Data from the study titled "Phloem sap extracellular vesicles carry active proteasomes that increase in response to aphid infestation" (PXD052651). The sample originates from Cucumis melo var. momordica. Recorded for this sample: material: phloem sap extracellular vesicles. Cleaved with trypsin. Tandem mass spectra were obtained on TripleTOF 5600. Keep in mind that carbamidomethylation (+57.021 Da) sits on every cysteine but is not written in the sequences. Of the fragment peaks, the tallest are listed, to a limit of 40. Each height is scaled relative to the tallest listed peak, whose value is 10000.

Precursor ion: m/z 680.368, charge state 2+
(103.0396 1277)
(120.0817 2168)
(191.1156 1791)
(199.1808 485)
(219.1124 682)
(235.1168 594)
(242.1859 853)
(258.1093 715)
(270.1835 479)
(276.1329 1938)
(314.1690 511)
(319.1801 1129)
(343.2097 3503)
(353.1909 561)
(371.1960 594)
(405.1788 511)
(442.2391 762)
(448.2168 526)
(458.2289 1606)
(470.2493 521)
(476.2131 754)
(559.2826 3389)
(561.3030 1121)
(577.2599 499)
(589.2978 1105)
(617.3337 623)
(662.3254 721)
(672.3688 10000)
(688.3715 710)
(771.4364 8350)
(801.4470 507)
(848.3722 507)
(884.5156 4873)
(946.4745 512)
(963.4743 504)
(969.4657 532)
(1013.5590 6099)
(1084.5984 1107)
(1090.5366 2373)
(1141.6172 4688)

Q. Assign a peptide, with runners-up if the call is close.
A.
1. AFGAELVLTDPAR: 99%

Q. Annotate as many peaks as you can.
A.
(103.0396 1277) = n/a
(120.0817 2168) = imm. F
(191.1156 1791) = a(2)
(199.1808 485) = n/a
(219.1124 682) = b(2)
(235.1168 594) = n/a
(242.1859 853) = n/a
(258.1093 715) = int(GAE)
(270.1835 479) = n/a
(276.1329 1938) = b(3)
(314.1690 511) = int(AEL)
(319.1801 1129) = n/a
(343.2097 3503) = y(3)
(353.1909 561) = n/a
(371.1960 594) = n/a
(405.1788 511) = int(FGAE)
(442.2391 762) = n/a
(448.2168 526) = a(5)
(458.2289 1606) = y(4)
(470.2493 521) = n/a
(476.2131 754) = b(5)
(559.2826 3389) = y(5)
(561.3030 1121) = a(6)
(577.2599 499) = n/a
(589.2978 1105) = b(6)
(617.3337 623) = n/a
(662.3254 721) = n/a
(672.3688 10000) = y(6)
(688.3715 710) = b(7)
(771.4364 8350) = y(7)
(801.4470 507) = b(8)
(848.3722 507) = n/a
(884.5156 4873) = y(8)
(946.4745 512) = n/a
(963.4743 504) = n/a
(969.4657 532) = n/a
(1013.5590 6099) = y(9)
(1084.5984 1107) = y(10)
(1090.5366 2373) = n/a
(1141.6172 4688) = y(11)

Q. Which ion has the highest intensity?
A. mz=672.3688; ion=y(6); description=the last 6 residues (LTDPAR), charge 1+